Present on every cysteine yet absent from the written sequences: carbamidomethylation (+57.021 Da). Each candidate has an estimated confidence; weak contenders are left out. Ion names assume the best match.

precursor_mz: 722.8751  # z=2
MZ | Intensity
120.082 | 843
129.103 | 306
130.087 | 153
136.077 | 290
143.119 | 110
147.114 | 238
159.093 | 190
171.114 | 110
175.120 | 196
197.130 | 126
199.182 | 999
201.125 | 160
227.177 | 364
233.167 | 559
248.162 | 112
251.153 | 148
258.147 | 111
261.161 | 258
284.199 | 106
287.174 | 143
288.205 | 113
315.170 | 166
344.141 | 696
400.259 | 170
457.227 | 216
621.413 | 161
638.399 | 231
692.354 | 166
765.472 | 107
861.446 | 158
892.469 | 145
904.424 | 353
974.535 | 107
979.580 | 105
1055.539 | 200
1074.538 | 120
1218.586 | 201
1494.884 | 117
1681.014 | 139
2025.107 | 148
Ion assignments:
y3: 344.141
y4: 457.227
y9: 904.424
y11: 1074.538
y13: 1218.586
b2: 227.177
b3: 284.199
a2: 199.182
internal LGS: 258.147
internal LGSG: 315.170
Possible peptides:
* ILGSGISSSSVLHGM | very likely
Chemical formula: C61H105N17O21S; Theoretical neutral mass: 1443.7392 Da; Share of listed intensity explained: 36%; Bond coverage: 6 of 14; Protein's organism: Homo sapiens; Neutral mass: 1443.736 Da; Residues the ladder does not order: G5-I6, S7-V11, H13-M15

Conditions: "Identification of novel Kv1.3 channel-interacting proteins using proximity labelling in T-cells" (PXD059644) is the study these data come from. Organism of origin: Homo sapiens. Protein digestion was performed with trypsin. MS used: Q Exactive. Note that fragments of known charge are reported as if singly charged.